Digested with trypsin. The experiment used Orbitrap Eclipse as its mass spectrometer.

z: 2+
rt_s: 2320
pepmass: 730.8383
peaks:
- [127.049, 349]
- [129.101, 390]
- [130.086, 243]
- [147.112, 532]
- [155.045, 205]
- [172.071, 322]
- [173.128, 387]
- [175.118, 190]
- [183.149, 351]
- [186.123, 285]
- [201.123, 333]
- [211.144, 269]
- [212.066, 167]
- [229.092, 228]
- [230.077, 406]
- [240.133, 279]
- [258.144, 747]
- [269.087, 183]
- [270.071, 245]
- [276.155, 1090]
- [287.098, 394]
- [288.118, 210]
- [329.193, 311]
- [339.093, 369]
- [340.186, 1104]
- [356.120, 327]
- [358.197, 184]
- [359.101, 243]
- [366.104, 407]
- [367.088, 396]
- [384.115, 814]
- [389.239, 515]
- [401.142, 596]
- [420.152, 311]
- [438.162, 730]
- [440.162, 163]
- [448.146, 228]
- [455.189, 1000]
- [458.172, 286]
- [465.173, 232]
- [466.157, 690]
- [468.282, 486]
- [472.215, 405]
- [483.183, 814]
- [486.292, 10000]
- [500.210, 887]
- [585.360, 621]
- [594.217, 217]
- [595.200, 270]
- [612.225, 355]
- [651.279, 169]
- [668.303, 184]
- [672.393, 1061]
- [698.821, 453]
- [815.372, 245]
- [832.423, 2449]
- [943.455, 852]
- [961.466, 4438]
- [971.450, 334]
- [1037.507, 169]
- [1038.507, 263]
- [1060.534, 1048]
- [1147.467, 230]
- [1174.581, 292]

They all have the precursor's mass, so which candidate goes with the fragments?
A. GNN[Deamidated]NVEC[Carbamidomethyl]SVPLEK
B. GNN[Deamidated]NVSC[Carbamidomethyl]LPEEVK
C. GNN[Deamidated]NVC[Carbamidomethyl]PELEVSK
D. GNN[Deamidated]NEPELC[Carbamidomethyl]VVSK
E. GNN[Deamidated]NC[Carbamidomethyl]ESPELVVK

The answer is A, GNN[Deamidated]NVEC[Carbamidomethyl]SVPLEK. Matches among the b and y ions: 14 for A, 8 for B, 8 for C, 6 for D and 6 for E.

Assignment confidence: fairly high
Next best: GN[Deamidated]NNVEC[Carbamidomethyl]SVPLEK [very low]
Assigned peaks (first sequence): 129.101 = y_1-H2O, 130.086 = y_1-NH3, 147.112 = y_1, 155.045 = b_2-NH3, 172.071 = b_2, 183.149 = internal-PL-CO, 211.144 = internal-PL, 230.077 = internal-NN[Deamidated], 258.144 = y_2-H2O, 269.087 = b_3-H2O, 270.071 = b_3-NH3, 276.155 = y_2, 287.098 = b_3, 340.186 = internal-PLE, 384.115 = b_4-NH3, 389.239 = y_3, 401.142 = b_4, 468.282 = y_4-H2O, 472.215 = a_5, 483.183 = b_5-NH3, 486.292 = y_4, 500.210 = b_5, 585.360 = y_5, 612.225 = b_6-NH3, 672.393 = y_6, 832.423 = y_7, 943.455 = y_8-H2O, 961.466 = y_8, 1060.534 = y_9, 1174.581 = y_10